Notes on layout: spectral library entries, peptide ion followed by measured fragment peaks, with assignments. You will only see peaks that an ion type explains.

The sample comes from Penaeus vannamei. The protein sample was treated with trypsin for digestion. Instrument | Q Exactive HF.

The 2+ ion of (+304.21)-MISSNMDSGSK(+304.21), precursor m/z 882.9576
305.209	3525 whole tag
408.255	1563 a1
436.251	9999 b1
451.315	3922 y1
521.341	1293 a2
549.335	3326 b2
595.372	936 y3
636.369	1188 b3
682.402	3098 y4
797.429	1197 y5
837.444	1613 b5
1083.504	2030 b7
1216.575	1669 y9
1329.667	1385 y10
Estimated confidence: high

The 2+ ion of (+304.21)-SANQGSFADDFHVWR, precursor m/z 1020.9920
110.072	5218 imm H
175.119	6806 y1
285.134	1582 internal-FH
361.197	3505 y2
384.203	1321 internal-FHV
460.268	1756 y3
597.326	1929 y4
744.393	9999 y5
791.366	1037 b12 2+
859.421	4865 y6
974.443	1071 y7
1012.486	1476 prec-NH3 2+
1045.498	1193 y8
1182.564	1670 b9
1192.550	926 y9
1297.581	2054 b10
1444.647	969 b11
Estimated confidence: high

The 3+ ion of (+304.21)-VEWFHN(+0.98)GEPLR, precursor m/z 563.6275
102.055	1256 imm E
110.071	9999 imm H
159.091	5428 imm W
175.119	3855 y1
368.230	1461 y3-NH3
385.255	2687 y3
404.277	3717 b1
412.206	2783 y7 2+
533.320	6934 b2
571.318	5842 y5
686.344	5258 y6
691.403	1408 a3
719.398	2932 b3
823.404	2904 y7
838.481	1018 a4
866.473	1722 b4
Estimated confidence: high